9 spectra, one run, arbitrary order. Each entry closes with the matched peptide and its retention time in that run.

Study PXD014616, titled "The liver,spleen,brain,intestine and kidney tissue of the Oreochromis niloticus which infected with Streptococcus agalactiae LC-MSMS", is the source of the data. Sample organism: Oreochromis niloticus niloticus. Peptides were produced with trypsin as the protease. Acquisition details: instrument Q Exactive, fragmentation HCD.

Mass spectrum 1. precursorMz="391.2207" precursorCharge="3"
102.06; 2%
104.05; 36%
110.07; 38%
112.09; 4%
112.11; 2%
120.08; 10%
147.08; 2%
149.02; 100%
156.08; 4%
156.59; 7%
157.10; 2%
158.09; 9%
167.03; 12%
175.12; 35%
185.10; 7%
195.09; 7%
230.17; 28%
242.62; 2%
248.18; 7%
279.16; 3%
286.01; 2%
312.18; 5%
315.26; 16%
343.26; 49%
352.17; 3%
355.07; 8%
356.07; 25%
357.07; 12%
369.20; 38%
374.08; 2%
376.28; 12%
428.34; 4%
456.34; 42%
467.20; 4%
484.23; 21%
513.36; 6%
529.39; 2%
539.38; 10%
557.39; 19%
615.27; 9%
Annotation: [(175.12, "y1 +R"), (312.18, "y2 +H"), (156.59, "y2 2+"), (369.20, "y3 +G"), (185.10, "y3 2+"), (484.23, "y4 +D"), (242.62, "y4 2+"), (615.27, "y5 +M"), (343.26, "b1 +(tmt)-L"), (456.34, "b2 +L"), (557.39, "b3 +T"), (158.09, "y1-NH3"), (352.17, "y3-NH3"), (467.20, "y4-NH3"), (539.38, "b3-H2O"), (315.26, "a1"), (428.34, "a2"), (529.39, "a3"), (195.09, "int GH"), (104.05, "imm(M)"), (110.07, "imm(H)"), (112.09, "imm(R-NH3)"), (230.17, "intact tag")]
Best candidate: (tmt)-LLTMDGHR 99%
Recorded at 36.5 min

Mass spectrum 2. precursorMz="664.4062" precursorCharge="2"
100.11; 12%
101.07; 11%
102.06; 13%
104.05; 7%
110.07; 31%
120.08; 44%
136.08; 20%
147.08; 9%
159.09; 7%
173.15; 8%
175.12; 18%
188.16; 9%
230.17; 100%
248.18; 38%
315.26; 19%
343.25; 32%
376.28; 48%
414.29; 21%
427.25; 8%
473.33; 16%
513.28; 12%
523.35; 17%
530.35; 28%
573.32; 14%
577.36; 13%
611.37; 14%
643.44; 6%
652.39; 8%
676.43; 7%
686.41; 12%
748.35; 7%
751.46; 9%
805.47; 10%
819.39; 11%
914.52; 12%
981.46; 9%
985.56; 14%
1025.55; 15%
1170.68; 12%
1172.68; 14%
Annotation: [(376.28, "y1 +K(tmt)"), (523.35, "y2 +F"), (652.39, "y3 +E"), (751.46, "y4 +V"), (914.52, "y5 +Y"), (985.56, "y6 +A"), (343.25, "b1 +(tmt)-I"), (414.29, "b2 +A"), (577.36, "b3 +Y"), (676.43, "b4 +V"), (805.47, "b5 +E"), (315.26, "a1"), (102.06, "imm(E)"), (120.08, "imm(F)"), (136.08, "imm(Y)"), (230.17, "intact tag")]
Best candidate: (tmt)-IAYVEFK(tmt) 99%
Recorded at 64.2 min

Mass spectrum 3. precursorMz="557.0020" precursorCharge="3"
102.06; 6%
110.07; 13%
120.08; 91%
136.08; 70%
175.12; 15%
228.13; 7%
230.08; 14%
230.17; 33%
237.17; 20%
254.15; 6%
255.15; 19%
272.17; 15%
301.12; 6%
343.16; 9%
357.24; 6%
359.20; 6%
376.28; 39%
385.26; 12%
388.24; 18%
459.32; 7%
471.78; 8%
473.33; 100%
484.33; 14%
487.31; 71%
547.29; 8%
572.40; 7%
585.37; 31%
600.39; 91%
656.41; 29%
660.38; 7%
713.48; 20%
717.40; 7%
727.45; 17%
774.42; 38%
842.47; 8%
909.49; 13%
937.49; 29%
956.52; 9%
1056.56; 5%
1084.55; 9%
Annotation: [(175.12, "y1 +R"), (272.17, "y2 +P"), (385.26, "y3 +L"), (484.33, "y4 +V"), (585.37, "y5 +T"), (656.41, "y6 +A"), (727.45, "y7 +A"), (842.47, "y8 +D"), (956.52, "y9 +N"), (388.24, "b2 +(tmt)-SA"), (487.31, "b3 +V"), (600.39, "b4 +L"), (713.48, "b5 +I"), (255.15, "y2-NH3"), (459.32, "a3"), (572.40, "a4"), (228.13, "int IN"), (230.08, "int ND"), (301.12, "int NDA"), (343.16, "int IND"), (230.17, "intact tag")]
Best candidate: (tmt)-SAVLINDAATVLPR 99%
Recorded at 70.3 min

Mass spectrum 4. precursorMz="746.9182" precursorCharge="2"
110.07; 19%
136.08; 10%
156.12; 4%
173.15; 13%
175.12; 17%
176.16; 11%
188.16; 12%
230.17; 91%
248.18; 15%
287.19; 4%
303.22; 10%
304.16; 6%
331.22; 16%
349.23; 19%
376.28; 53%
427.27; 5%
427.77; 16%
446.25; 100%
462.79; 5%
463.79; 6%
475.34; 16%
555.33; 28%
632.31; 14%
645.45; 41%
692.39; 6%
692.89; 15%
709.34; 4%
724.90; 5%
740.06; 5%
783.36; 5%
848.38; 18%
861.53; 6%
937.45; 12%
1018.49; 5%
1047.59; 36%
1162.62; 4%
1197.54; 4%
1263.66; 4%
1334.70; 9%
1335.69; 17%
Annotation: [(376.28, "y1 +K(tmt)"), (475.34, "y2 +V"), (645.45, "y4 +GL"), (861.53, "y6 +TD"), (1047.59, "y8 +AD"), (1162.62, "y9 +N(deam)"), (331.22, "b1 +(tmt)-T"), (446.25, "b2 +N(deam)"), (632.31, "b4 +AD"), (848.38, "b6 +TD"), (1018.49, "b8 +GL"), (303.22, "a1"), (230.17, "intact tag")]
Best candidate: (tmt)-TN(deam)ADTDGLVK(tmt) 99%
Recorded at 43.9 min

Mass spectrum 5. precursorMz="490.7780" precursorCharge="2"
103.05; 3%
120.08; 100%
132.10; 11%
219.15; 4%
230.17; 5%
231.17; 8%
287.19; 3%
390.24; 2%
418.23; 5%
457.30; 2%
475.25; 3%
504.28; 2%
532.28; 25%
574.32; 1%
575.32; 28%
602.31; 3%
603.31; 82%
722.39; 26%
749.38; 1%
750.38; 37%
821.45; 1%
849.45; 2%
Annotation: [(132.10, "y1 +L"), (231.17, "y2 +V"), (287.19, "b1 +(tmt)-G"), (418.23, "b2 +M"), (475.25, "b3 +G"), (532.28, "b4 +G"), (603.31, "b5 +A"), (750.38, "b6 +F"), (849.45, "b7 +V"), (390.24, "a2"), (504.28, "a4"), (575.32, "a5"), (722.39, "a6"), (821.45, "a7"), (120.08, "imm(F)"), (230.17, "intact tag")]
Best candidate: (tmt)-GMGGAFVL 99%
Recorded at 79.4 min

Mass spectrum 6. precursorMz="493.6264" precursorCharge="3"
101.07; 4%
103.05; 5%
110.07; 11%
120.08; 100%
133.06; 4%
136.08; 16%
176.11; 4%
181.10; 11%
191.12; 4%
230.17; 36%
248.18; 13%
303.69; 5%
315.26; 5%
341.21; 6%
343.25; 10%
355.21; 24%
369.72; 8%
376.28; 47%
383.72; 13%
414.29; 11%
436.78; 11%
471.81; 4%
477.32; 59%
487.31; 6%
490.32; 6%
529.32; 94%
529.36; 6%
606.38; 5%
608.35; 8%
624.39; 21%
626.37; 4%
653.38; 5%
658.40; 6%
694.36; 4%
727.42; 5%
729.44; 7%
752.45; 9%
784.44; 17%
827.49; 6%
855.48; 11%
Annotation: [(376.28, "y1 +K(tmt)"), (477.32, "y2 +T"), (624.39, "y3 +F"), (752.45, "y5 +GA"), (343.25, "b1 +(tmt)-L"), (414.29, "b2 +A"), (529.32, "b3 +D"), (626.37, "b4 +P"), (727.42, "b5 +T"), (784.44, "b6 +G"), (855.48, "b7 +A"), (606.38, "y3-H2O"), (303.69, "y3-H2O 2+"), (315.26, "a1"), (827.49, "a7"), (120.08, "imm(F)"), (230.17, "intact tag")]
Best candidate: (tmt)-LADPTGAFTK(tmt) 99%
Recorded at 57.2 min

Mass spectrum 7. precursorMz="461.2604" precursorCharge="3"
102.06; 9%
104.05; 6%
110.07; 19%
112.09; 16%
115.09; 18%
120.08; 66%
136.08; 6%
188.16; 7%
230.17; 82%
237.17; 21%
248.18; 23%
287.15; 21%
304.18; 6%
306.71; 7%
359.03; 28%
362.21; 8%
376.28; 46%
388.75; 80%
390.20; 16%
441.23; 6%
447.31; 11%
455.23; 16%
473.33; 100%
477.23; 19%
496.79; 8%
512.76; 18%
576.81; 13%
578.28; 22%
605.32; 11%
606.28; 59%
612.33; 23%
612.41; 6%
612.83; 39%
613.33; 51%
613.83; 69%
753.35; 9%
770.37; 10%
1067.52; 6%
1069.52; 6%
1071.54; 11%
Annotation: [(376.28, "y1 +K(tmt)"), (473.33, "y2 +P"), (237.17, "y2 2+"), (388.75, "y4 2+ +FR"), (496.79, "y6 2+ +SE"), (390.20, "b1 +(tmt)-C(cam)"), (477.23, "b2 +S"), (606.28, "b3 +E"), (753.35, "b4 +F"), (455.23, "b5 2+ +R"), (306.71, "y3-NH3 2+"), (362.21, "a1"), (578.28, "a3"), (304.18, "int FR"), (102.06, "imm(E)"), (112.09, "imm(R-NH3)"), (120.08, "imm(F)"), (230.17, "intact tag")]
Best candidate: (tmt)-C(cam)SEFRPK(tmt) 99%
Recorded at 27.0 min

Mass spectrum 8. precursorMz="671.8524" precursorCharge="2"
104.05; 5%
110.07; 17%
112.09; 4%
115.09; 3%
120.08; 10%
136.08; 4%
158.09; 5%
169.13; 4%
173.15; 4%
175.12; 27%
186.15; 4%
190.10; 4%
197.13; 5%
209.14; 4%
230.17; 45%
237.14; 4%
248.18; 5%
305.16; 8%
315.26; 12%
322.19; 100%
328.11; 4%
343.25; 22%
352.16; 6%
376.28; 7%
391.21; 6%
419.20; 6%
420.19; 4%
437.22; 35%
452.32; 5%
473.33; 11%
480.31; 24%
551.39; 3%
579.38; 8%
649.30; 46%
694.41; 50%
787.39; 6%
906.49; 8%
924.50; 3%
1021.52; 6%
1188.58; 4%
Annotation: [(175.12, "y1 +R"), (322.19, "y2 +F"), (437.22, "y3 +N(deam)"), (649.30, "y5 +PD"), (343.25, "b1 +(tmt)-L"), (480.31, "b2 +H"), (579.38, "b3 +V"), (694.41, "b4 +D"), (906.49, "b6 +PD"), (1021.52, "b7 +N(deam)"), (158.09, "y1-NH3"), (305.16, "y2-NH3"), (419.20, "y3-H2O"), (420.19, "y3-NH3"), (315.26, "a1"), (452.32, "a2"), (551.39, "a3"), (209.14, "int HV-CO"), (237.14, "int HV"), (328.11, "int DPD"), (352.16, "int HVD"), (110.07, "imm(H)"), (112.09, "imm(R-NH3)"), (120.08, "imm(F)"), (230.17, "intact tag")]
Best candidate: (tmt)-LHVDPDN(deam)FR 99%
Recorded at 45.1 min

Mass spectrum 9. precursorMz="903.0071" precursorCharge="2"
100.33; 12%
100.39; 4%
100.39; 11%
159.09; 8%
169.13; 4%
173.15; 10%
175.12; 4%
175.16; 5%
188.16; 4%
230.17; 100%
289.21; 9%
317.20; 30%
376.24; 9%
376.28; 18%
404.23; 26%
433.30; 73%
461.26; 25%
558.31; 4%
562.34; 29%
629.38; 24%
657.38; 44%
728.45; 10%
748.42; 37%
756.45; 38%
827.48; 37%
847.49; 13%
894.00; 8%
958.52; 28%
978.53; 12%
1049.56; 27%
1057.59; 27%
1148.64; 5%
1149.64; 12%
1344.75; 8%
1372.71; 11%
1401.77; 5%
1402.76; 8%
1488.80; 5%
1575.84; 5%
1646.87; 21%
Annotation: [(376.28, "y1 +K(tmt)"), (433.30, "y2 +G"), (562.34, "y3 +E"), (748.42, "y4 +W"), (847.49, "y5 +V"), (978.53, "y6 +M"), (1049.56, "y7 +A"), (1148.64, "y8 +V"), (1344.75, "y10 +PV"), (1401.77, "y11 +G"), (1488.80, "y12 +S"), (317.20, "b1 +(tmt)-S"), (404.23, "b2 +S"), (461.26, "b3 +G"), (558.31, "b4 +P"), (657.38, "b5 +V"), (756.45, "b6 +V"), (827.48, "b7 +A"), (958.52, "b8 +M"), (1057.59, "b9 +V"), (1372.71, "b11 +WE"), (289.21, "a1"), (376.24, "a2"), (629.38, "a5"), (728.45, "a6"), (894.00, "prec-H2O 2+"), (159.09, "imm(W)"), (230.17, "intact tag"), (1402.76, "y11 isotope")]
Best candidate: (tmt)-SSGPVVAMVWEGK(tmt) 99%
Recorded at 71.7 min